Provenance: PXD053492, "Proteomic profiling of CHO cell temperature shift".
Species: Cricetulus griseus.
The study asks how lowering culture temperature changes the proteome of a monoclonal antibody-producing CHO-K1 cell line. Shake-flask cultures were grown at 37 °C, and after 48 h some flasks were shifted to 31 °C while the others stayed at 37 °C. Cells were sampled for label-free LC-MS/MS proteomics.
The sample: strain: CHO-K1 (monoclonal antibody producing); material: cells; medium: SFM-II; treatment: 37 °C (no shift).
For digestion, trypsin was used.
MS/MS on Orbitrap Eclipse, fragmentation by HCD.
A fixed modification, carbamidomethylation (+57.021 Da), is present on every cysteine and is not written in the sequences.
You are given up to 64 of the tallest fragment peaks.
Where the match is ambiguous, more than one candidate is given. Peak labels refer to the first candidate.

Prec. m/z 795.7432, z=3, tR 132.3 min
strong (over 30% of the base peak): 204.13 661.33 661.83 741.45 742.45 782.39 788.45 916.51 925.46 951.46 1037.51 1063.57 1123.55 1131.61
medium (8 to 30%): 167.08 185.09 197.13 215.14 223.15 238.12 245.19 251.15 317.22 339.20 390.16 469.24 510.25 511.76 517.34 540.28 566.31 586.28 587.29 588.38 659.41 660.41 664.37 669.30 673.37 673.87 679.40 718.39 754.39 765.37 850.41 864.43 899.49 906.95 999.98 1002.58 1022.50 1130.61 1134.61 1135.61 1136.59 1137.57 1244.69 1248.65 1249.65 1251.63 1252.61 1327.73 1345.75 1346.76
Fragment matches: int PS-H2O = 167.08; int PS = 185.09; y2 = 204.13; a2 = 223.15; b2 = 251.15; y3 = 317.22; int PSAVN = 469.24; b10-H2O²⁺ = 510.25; y5 = 517.34; int PSAVNA = 540.28; y6 = 588.38; y7 = 659.41; b13²⁺ = 661.33; b13²⁺ iso1 = 661.83; b6 = 669.30; b7-CH4SO = 718.39; a7 = 754.39; b7 = 782.39; y8 = 788.45; y9-NH3 = 899.49; y9 = 916.51; b18-H2O²⁺ = 925.46; b10 = 1037.51; y10 = 1063.57; y11 = 1134.61; y11 iso1 = 1135.61; b11 = 1136.59; y12 = 1248.65; y12 iso1 = 1249.65
Suggested sequence: HLVM(ox)GDIPSAVNAFQEAASLLGK via the M+1 peak
Confidence in the match: 0.75
Other possibilities: HLVM(ox)GDIPSAVN(deam)AFQEAASLLGK - 0.15
Measured neutral mass: 2384.208 Da (M+1 peak)